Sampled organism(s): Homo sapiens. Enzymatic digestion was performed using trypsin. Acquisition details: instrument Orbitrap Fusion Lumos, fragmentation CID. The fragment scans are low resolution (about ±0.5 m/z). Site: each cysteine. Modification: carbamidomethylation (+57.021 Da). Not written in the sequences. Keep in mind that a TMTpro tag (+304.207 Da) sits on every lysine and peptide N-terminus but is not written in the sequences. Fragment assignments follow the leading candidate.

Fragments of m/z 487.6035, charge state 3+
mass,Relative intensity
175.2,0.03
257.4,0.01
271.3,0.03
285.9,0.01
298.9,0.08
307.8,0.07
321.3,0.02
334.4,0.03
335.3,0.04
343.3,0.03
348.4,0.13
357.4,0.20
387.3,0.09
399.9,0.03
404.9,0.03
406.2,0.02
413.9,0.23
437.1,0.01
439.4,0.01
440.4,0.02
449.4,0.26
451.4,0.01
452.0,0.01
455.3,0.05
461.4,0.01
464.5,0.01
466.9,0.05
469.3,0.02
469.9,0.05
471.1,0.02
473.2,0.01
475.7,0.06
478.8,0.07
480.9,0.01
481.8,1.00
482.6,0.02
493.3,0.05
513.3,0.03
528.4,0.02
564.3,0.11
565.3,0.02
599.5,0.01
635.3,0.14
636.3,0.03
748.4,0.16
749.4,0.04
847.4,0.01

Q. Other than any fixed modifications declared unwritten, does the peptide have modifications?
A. No, nothing to report.

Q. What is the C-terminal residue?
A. Residue: arginine (R).

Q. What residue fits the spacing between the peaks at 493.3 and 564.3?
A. The two peaks differ by 71.0; this matches alanine (A), residue mass 71.0.

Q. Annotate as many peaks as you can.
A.
- 175.2: y1
- 493.3: y4
- 564.3: y5
- 635.3: y6
- 748.4: y7
- 513.3: b2
- 307.8: b3^2
- 357.4: b4^2
- 413.9: b5^2
- 449.4: b6^2
- 404.9: b5-H2O^2
- 440.4: b6-H2O^2
- 348.4: b4-H2O^2 or a1
- 481.8: precursor-H2O^3
- 565.3: y5 iso1
- 636.3: y6 iso1
- 749.4: y7 iso1

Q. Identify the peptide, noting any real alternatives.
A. AHTVLAASCAR (confidence 0.99)

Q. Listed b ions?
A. b2, b3, b4, b5 and b6.

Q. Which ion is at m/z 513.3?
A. The peak at m/z 513.3 comes from b2, that is, the first 2 residues (AH), charge 1+.

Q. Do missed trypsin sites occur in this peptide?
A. The peptide contains none.